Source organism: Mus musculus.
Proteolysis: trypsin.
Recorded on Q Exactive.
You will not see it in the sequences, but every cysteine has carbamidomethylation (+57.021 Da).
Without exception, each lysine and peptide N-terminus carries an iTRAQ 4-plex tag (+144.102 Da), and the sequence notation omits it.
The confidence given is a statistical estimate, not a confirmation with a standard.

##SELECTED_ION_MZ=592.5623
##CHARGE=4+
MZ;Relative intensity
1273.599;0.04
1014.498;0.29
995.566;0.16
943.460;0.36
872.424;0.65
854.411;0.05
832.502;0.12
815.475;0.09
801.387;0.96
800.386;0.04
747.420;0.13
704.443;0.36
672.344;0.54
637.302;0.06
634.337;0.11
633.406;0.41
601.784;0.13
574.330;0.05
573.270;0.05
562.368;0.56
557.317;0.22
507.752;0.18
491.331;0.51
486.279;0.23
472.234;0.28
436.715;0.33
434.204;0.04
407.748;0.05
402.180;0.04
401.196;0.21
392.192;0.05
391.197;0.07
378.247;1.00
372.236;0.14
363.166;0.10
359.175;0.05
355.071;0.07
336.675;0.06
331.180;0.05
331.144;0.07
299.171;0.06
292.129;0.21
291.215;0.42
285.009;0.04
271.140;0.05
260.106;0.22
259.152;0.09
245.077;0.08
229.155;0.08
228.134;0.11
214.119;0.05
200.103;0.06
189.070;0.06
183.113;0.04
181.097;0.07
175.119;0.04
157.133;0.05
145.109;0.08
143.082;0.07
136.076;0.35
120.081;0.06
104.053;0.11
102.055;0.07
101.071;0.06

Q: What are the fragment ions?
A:
y1+ +K	291.215
y2+ +S	378.247
y3+ +L	491.331
y4+ +A	562.368
y5+ +A	633.406
y6+ +A	704.443
y7+ +Q	832.502
y8+ +Y	995.566
b1+ +N	259.152
b2+ +I	372.236
b3+ +N	486.279
b4+ +A	557.317
b5+ +D	672.344
b6+ +E	801.387
b7+ +A	872.424
b8+ +A	943.460
b9+ +A	1014.498
b12+ +MGA	1273.599
y7-NH3+	815.475
y7-H2O++	407.748
y10-H2O++	574.330
b7-H2O+	854.411
internal AA	143.082
internal MG	189.070
internal QA	200.103
internal AAA	214.119
internal IN	228.134
internal DE	245.077
internal AMG	260.106
internal QAA	271.140
internal YQ	292.129
internal INA	299.171
internal AAMG	331.144
internal MGAV	359.175
internal YQA	363.166
internal VYQ	391.197
internal YQAA	434.204
immonium Q	101.071
immonium E	102.055
immonium M	104.053
immonium Y	136.076
tag ion	145.109

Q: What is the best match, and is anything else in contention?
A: NINADEAAAMGAVYQAAALSK (confidence 99%)